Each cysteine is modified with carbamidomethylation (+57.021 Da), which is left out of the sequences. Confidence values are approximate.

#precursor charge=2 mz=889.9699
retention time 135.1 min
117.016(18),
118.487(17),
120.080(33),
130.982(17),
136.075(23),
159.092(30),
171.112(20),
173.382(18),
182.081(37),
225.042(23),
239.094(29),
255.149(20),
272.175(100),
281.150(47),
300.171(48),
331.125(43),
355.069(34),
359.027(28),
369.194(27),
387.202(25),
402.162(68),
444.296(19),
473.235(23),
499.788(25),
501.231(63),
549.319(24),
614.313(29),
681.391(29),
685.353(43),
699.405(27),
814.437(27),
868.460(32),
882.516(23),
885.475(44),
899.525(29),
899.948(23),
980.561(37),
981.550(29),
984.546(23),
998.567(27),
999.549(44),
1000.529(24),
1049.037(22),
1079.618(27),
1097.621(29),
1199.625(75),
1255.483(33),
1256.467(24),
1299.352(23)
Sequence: WISLNTVALVTDNAVY
How sure: 0.99
Alternatives: none close
Error: +0.1 ppm
Matched intensity: 44%
Bonds covered: 8 of 15
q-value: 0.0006
From protein: Clathrin heavy chain 1 (CLTC, Q00610)
Protein positions: 113-128
Species: Homo sapiens
What each peak is:
  136.075 imm(Y)
  159.092 imm(W)
  182.081 y1
  272.175 a2
  281.150 y2
  300.171 b2
  331.125 int TDN
  369.194 b3-18
  387.202 b3
  402.162 int TDNA
  814.437 b7
  868.460 b8-17
  885.475 b8
  980.561 b9-18
  981.550 b9-17
  998.567 b9
  1079.618 b10-18
  1097.621 b10

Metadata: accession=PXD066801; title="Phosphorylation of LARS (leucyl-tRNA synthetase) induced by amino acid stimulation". The origin of the sample is Homo sapiens. The study asks which post-translational modifications leucyl-tRNA synthetase (LARS) acquires when cells are stimulated with amino acids, linked to its lysosomal, mTORC1-activating role. FLAG-tagged LARS expressed in HEK293T cells was affinity-purified after 24 h amino acid starvation or after 1 h amino acid restimulation, and the LARS gel band was analysed for phosphorylation. The sample: strain: HEK293T; material: cells; genotype: overexpression of FLAG-tagged LARS; extract: anti-FLAG affinity purification, in-gel digest of LARS band. Enzyme: trypsin. The mass spectrometer used for acquisition was Orbitrap Eclipse.